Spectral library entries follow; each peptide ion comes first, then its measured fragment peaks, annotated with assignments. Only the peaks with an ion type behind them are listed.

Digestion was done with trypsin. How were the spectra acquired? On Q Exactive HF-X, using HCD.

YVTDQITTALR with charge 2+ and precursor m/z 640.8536
101.073: 24% imm Q,
136.077: 64% imm Y,
175.121: 17% y1,
235.147: 100% a2,
263.142: 35% b2,
674.429: 28% y6,
802.488: 23% y7,
917.518: 21% y8,
1018.567: 88% y9
How sure: 99%

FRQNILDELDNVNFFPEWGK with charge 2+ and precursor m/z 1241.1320
129.104: 9% y1-H2O,
147.115: 10% y1,
159.093: 14% imm W,
204.137: 10% y2,
390.218: 33% y3,
413.188: 8% int. PEW,
616.316: 100% y5,
763.388: 22% y6,
887.483: 25% b7,
1016.523: 9% b8,
1024.499: 9% y8,
1232.628: 19% precursor-NH3 2+,
1244.641: 17% b10,
1358.693: 11% b11,
1457.744: 9% b12,
1865.950: 18% b15
How sure: 99%

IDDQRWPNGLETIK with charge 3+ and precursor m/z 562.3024
129.104: 29% y1-H2O,
130.088: 17% y1-NH3,
147.115: 36% y1,
159.094: 9% imm W,
201.126: 32% a2,
229.121: 26% b2,
260.200: 12% y2,
361.249: 14% y3,
436.256: 5% y8 2+,
490.294: 8% y4,
515.226: 8% int. DDQR,
607.348: 7% y10 2+,
628.313: 10% b5,
660.401: 13% y6,
662.374: 6% y11-H2O 2+,
662.863: 14% y11-NH3 2+,
671.376: 50% y11 2+,
720.377: 8% y12-NH3 2+,
728.890: 49% y12 2+,
774.445: 9% y7,
777.397: 11% y13-H2O 2+,
777.893: 17% y13-NH3 2+,
786.403: 100% y13 2+,
871.500: 14% y8
How sure: 99%